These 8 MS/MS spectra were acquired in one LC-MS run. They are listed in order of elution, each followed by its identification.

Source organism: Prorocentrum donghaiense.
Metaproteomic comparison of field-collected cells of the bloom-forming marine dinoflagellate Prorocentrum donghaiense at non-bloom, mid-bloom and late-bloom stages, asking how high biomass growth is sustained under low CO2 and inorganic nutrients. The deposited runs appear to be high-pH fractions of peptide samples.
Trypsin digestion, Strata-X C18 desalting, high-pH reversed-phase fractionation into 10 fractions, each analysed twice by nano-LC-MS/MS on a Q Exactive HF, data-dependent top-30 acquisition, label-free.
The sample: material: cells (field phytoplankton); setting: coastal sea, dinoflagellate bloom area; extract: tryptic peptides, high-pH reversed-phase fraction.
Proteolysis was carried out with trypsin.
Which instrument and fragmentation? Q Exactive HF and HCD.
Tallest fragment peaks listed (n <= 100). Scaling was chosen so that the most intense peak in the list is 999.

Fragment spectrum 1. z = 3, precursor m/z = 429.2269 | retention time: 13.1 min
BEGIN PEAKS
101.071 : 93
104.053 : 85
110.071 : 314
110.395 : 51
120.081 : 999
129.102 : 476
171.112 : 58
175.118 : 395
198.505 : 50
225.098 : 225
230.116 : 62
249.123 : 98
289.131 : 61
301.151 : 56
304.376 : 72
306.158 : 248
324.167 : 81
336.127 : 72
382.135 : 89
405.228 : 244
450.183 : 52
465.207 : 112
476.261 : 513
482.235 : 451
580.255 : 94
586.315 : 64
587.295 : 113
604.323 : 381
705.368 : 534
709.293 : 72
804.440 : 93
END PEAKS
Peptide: KESHVTQAVMR
Reliability: confident, 99%
Could also be: none found
Calculated mass: 1284.6609 Da; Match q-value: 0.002; From protein: Uncharacterized protein (PCOR1329_LOCUS62334, A0ABN9VY65)
Fragment ions: y6 705.368 | y4 476.261 | b4 482.235 | y1 175.118 | y5 604.323 | imm. H 110.071 | y2 306.158 | y3 405.228 | int(SH) 225.098 | y5-NH3 587.295 | b4-NH3 465.207 | y7 804.440 | imm. Q 101.071 | imm. M 104.053 | int(SHV) 324.167 | y2-NH3 289.131 | int(AV) 171.112 | int(TQA) 301.151

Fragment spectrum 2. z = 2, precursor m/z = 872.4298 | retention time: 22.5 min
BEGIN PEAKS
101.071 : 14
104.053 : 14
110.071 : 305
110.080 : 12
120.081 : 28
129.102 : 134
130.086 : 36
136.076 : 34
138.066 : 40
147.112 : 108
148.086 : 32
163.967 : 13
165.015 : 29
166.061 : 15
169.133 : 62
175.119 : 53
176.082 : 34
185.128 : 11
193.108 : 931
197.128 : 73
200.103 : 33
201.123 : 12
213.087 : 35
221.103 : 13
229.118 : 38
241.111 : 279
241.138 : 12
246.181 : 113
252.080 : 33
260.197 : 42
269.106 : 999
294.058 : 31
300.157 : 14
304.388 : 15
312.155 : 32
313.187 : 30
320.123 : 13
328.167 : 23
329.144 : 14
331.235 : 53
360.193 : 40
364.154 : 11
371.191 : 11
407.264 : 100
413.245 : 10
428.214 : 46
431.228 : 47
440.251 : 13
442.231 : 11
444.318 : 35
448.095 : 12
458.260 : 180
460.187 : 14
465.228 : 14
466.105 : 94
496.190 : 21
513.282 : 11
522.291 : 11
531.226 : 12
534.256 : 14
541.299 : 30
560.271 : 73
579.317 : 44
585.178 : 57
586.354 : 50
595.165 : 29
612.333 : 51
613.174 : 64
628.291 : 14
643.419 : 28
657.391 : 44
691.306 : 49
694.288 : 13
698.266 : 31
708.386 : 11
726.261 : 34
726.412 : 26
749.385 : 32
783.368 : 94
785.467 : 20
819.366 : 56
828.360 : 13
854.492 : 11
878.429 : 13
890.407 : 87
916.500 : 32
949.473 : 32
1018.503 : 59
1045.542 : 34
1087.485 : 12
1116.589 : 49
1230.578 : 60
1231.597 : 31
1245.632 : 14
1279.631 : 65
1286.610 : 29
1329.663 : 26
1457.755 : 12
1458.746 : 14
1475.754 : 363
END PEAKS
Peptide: HMPVYAEMQAKPDVK
Reliability: confident, 99%
Could also be: none found
Calculated mass: 1742.8484 Da; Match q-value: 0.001
Fragment ions: b2 269.106 | y13 1475.754 | imm. H 110.071 | a2 241.111 | y4 458.260 | y1-H2O 129.102 | y2 246.181 | y1 147.112 | int(PVYAE) 560.271 | int(PV) 197.128 | y11 1279.631 | int(PV-CO) 169.133 | y5 586.354 | int(PVYAEM) 691.306 | int(PVYA) 431.228 | y6 657.391 | int(PVY) 360.193 | y1-NH3 130.086 | int(PD) 213.087 | y9 1045.542 | imm. Y 136.076 | int(QA) 200.103 | int(PDV) 312.155 | y8 916.500 | b11 1286.610 | int(MPV) 328.167 | y13-NH3 1458.746 | imm. M 104.053 | imm. Q 101.071 | int(AEMQ) 460.187 | b4 465.228 | b5 628.291 | b7 828.360 | y4-H2O 440.251 | y13-H2O 1457.755

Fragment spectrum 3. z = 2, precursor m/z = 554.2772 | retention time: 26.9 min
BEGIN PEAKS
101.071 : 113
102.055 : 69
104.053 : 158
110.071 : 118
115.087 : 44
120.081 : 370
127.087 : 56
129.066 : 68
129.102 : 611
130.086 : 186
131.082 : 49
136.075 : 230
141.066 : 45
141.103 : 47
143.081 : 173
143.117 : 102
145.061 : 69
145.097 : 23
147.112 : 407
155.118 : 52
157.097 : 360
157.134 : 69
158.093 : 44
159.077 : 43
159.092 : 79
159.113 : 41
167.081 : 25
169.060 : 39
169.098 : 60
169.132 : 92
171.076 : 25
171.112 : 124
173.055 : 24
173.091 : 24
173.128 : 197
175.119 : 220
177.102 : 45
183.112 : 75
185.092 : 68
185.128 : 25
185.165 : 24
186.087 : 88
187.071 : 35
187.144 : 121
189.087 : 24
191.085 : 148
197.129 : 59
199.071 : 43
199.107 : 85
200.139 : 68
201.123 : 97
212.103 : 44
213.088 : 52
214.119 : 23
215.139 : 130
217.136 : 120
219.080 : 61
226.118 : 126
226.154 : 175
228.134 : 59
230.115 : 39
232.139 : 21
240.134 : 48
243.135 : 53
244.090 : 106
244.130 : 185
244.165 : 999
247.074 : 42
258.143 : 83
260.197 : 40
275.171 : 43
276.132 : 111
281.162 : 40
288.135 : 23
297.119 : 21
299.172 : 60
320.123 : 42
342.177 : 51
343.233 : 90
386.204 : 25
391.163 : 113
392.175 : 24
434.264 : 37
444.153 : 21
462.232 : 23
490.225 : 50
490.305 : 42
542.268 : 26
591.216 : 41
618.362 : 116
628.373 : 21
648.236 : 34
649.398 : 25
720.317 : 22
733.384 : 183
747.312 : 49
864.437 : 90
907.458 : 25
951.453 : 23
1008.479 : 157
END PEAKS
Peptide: VGSMDGAFVPK
Reliability: confident, 99%
Could also be: none found
Calculated mass: 1106.5430 Da; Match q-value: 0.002
Fragment ions: y2 244.165 | a2 129.102 | y1 147.112 | imm. F 120.081 | b2 157.097 | y1-NH3 130.086 | b3 244.130 | y7 733.384 | y2-H2O 226.154 | imm. M 104.053 | y10 1008.479 | int(SM-CO) 191.085 | b3-H2O 226.118 | y6 618.362 | int(DGAF) 391.163 | int(GA-CO) 101.071 | int(GAF) 276.132 | int(DGA) 244.090 | int(VP-CO) 169.132 | y3 343.233 | y8 864.437 | int(GS) 145.061 | int(GA) 129.066 | int(SM) 219.080 | int(VP) 197.129 | b8-H2O 747.312 | y4 490.305 | int(MD) 247.074 | int(DG) 173.055 | y9 951.453

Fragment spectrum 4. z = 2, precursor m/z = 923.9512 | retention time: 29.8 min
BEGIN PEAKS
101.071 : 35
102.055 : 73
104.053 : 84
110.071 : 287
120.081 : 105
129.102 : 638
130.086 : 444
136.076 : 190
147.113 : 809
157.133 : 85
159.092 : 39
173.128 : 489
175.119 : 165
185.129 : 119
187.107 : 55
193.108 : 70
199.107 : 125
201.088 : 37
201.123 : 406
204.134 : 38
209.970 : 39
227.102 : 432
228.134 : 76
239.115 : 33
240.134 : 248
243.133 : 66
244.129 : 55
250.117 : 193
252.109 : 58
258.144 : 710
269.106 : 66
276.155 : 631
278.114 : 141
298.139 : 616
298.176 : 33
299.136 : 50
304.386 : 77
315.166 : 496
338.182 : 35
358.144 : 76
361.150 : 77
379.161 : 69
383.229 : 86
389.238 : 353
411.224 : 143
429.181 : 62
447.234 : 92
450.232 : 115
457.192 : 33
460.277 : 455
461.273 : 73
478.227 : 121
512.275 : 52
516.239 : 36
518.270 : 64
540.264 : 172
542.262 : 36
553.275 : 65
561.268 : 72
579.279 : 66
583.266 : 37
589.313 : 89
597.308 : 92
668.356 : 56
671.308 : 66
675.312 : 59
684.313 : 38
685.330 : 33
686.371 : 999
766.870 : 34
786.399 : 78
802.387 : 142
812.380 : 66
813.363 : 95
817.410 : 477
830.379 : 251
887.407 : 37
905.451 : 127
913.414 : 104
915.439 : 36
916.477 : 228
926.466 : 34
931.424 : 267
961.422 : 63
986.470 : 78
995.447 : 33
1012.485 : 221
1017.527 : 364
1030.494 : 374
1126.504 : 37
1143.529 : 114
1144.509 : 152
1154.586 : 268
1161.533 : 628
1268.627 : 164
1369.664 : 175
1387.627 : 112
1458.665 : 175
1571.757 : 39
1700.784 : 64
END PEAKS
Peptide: SLNYTNHTVMPEALEK
Reliability: confident, 99%
Could also be: none found
Calculated mass: 1845.8931 Da; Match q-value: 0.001; From protein: Alpha-1,4 glucan phosphorylase (PCOR1329_LOCUS20764, A0ABN9RHF7)
Fragment ions: y6 686.371 | y1 147.113 | y2-H2O 258.144 | y1-H2O 129.102 | y2 276.155 | b10 1161.533 | b3-NH3 298.139 | b3 315.166 | a2 173.128 | y7 817.410 | y4 460.277 | y1-NH3 130.086 | int(PE) 227.102 | b2 201.123 | b9 1030.494 | y9 1017.527 | y3 389.238 | imm. H 110.071 | y10 1154.586 | b8 931.424 | b7 830.379 | y8 916.477 | b9-H2O 1012.485 | int(NY-CO) 250.117 | imm. Y 136.076 | y12 1369.664 | b13 1458.665 | int(PEALE) 540.264 | y11 1268.627 | b10-NH3 1144.509 | int(PEAL) 411.224 | a7 802.387 | int(NY) 278.114 | int(PE-CO) 199.107 | b4 478.227 | int(AL) 185.129 | y8-NH3^2+ 450.232 | b10-H2O 1143.529 | b12 1387.627 | b8-H2O 913.414 | y5 589.313 | int(AL-CO) 157.133 | imm. M 104.053 | int(NYT-H2O) 361.150 | int(MPE) 358.144 | int(LN) 228.134 | imm. E 102.055 | b5-H2O 561.268 | int(NYT) 379.161 | int(LE) 243.133 | b5 579.279 | b15 1700.784 | int(MPEA) 429.181 | b6-H2O 675.312 | int(NH) 252.109 | y6-H2O 668.356 | b14 1571.757 | int(EA) 201.088 | p-NH3^2+ 915.439 | int(HTV) 338.182 | y13^2+ 766.870 | int(HT) 239.115

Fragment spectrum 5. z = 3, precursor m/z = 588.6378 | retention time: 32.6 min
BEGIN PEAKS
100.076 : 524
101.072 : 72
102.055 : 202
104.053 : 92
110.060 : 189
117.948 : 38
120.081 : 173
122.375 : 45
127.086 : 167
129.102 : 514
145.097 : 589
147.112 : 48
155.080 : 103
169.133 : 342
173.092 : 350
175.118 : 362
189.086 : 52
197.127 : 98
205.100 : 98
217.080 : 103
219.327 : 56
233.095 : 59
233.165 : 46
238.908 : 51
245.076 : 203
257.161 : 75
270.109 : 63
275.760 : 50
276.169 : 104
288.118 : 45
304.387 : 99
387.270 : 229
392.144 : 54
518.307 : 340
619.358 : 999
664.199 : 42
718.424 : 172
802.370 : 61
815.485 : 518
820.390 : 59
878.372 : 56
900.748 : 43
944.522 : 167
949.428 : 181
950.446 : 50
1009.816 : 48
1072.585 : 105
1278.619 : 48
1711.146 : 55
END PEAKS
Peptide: ATDEFKQEPVTMIVR
Reliability: confident, 99%
Could also be: none found
Calculated mass: 1762.8924 Da; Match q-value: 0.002; From protein: EIF3d (PCOR1329_LOCUS85606, A0ABN9YIQ7)
Fragment ions: y5 619.358 | a2 145.097 | y7 815.485 | y1 175.118 | b2 173.092 | int(PV-CO) 169.133 | y4 518.307 | y3 387.270 | int(DE) 245.076 | imm. E 102.055 | b8 949.428 | imm. F 120.081 | y6 718.424 | y8 944.522 | y9 1072.585 | int(FK) 276.169 | b2-H2O 155.080 | int(TD) 217.080 | int(PV) 197.127 | int(TM-CO) 205.100 | imm. M 104.053 | y2-NH3 257.161 | imm. Q 101.072 | b3-H2O 270.109 | b7-H2O 802.370 | int(TM) 233.095 | b7 820.390 | int(DEF) 392.144 | int(TD-CO) 189.086 | b3 288.118

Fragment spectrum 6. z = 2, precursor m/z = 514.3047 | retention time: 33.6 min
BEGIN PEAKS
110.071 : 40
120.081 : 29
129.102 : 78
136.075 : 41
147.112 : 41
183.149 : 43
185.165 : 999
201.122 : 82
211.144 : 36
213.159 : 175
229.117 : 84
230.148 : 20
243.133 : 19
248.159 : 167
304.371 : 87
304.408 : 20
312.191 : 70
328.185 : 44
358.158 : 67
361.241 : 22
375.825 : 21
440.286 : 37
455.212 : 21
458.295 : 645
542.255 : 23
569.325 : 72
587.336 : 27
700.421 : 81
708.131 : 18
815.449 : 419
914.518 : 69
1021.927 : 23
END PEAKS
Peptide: LVDLEPLTK
Reliability: confident, 99%
Could also be: none found
Calculated mass: 1026.5961 Da; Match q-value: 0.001; From protein: Uncharacterized protein (PCOR1329_LOCUS16946, A0ABN9R1Z7)
Fragment ions: a2 185.165 | y4 458.295 | y7 815.449 | b2 213.159 | y2 248.159 | int(DL) 229.117 | int(DL-CO) 201.122 | y6 700.421 | y1-H2O 129.102 | y5-H2O 569.325 | int(PLT) 312.191 | y8 914.518 | int(DLE) 358.158 | b3 328.185 | int(PL-CO) 183.149 | y1 147.112 | y4-H2O 440.286 | int(PL) 211.144 | y5 587.336 | y3 361.241 | int(DLEP) 455.212 | y2-H2O 230.148 | int(LE) 243.133

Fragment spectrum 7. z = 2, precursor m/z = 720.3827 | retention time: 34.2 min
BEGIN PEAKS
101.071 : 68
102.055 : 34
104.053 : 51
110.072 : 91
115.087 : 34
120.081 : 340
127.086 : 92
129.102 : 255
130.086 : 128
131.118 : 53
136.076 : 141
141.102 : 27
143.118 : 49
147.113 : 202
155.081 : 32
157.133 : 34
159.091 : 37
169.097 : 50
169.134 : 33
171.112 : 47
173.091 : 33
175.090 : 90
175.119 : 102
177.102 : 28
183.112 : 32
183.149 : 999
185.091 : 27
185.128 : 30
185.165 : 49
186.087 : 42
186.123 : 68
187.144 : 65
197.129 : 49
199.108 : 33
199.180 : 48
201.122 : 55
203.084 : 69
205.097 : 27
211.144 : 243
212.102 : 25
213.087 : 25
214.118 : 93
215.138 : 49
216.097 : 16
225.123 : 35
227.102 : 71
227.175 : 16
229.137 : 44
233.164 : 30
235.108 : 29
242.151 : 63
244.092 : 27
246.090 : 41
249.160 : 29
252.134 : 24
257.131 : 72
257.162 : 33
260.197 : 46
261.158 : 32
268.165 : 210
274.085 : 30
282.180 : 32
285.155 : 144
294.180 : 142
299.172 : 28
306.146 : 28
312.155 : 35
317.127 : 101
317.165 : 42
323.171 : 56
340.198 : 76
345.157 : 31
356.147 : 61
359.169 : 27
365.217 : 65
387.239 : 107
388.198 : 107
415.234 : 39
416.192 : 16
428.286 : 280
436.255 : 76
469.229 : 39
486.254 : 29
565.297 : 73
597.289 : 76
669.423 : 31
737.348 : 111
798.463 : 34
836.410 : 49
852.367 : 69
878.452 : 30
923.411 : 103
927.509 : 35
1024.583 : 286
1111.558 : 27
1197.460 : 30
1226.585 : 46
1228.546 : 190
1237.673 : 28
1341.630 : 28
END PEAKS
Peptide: AMGGVPEELQPALK
Reliability: confident, 99%
Could also be: none found
Calculated mass: 1438.7490 Da; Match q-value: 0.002; From protein: Ankyrin repeat domain-containing protein (PCOR1329_LOCUS36207, A0ABN9T704)
Fragment ions: y4 428.286 | y1-H2O 129.102 | y1 147.113 | y1-NH3 130.086 | a5 388.198 | b4 317.127 | a2 175.090 | b2 203.084 | imm. Q 101.071 | imm. M 104.053 | y2 260.197 | y8 927.509 | imm. E 102.055 | y7 798.463 | y6 669.423 | y12 1237.673 | b5 416.192

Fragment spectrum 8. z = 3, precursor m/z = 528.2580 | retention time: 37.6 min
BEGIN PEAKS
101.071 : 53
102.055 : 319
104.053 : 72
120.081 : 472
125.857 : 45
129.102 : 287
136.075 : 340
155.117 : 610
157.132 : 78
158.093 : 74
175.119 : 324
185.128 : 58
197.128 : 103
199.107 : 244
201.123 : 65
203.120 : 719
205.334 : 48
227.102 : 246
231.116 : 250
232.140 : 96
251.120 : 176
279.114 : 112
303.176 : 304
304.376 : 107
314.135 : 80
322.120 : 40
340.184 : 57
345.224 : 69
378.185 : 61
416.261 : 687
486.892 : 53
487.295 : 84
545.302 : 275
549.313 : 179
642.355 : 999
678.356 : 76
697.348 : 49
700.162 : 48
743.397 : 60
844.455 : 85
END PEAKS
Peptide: VMFMTETTPELAGR
Reliability: confident, 99%
Could also be: none found
Calculated mass: 1581.7531 Da; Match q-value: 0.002
Fragment ions: y6 642.355 | a2 203.120 | y4 416.261 | imm. F 120.081 | y1 175.119 | imm. E 102.055 | y3 303.176 | y5 545.302 | b2 231.116 | int(PE) 227.102 | int(TP) 199.107 | int(MF-CO) 251.120 | int(MF) 279.114 | y2 232.140 | y8 844.455 | int(LA-CO) 157.132 | y1-NH3 158.093 | imm. M 104.053 | b3 378.185 | y7 743.397 | int(LA) 185.128 | int(PEL) 340.184